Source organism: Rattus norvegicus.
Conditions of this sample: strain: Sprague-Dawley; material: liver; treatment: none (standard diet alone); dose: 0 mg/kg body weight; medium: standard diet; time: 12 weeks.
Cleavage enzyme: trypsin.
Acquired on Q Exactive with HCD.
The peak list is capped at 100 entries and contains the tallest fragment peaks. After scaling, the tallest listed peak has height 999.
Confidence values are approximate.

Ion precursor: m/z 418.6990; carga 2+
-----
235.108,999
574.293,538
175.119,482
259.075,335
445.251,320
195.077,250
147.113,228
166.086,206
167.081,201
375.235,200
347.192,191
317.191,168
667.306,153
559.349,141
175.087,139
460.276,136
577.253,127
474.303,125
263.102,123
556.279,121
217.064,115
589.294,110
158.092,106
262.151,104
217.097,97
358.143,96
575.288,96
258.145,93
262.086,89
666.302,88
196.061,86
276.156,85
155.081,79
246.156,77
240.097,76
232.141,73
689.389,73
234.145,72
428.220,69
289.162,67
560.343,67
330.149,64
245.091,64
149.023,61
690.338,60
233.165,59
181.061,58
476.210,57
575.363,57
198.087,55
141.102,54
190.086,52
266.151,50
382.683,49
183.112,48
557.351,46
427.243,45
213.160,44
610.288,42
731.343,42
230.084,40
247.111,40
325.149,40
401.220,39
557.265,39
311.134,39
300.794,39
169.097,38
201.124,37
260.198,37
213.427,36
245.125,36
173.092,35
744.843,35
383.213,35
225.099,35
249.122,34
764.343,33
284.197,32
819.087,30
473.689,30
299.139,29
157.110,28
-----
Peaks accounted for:
175.119 y1
246.156 y2
317.191 y3
445.251 y4
574.293 y5
263.102 b2
157.110 y1-H2O
158.092 y1-NH3
427.243 y4-H2O
428.220 y4-NH3
556.279 y5-H2O
557.265 y5-NH3
245.091 b2-H2O
235.108 a2
476.210 int. FEQA
Top candidate: DFEQAAR (confidence 0.98)
Modifications: none; Molecular formula: C35H53N11O13; Calculated monoisotopic mass: 835.3824 Da; Matched intensity: 37%; Cleavages seen: 5 of 6; Neutral mass: 835.383 Da; Order not fixed by the main ion series: D1-F2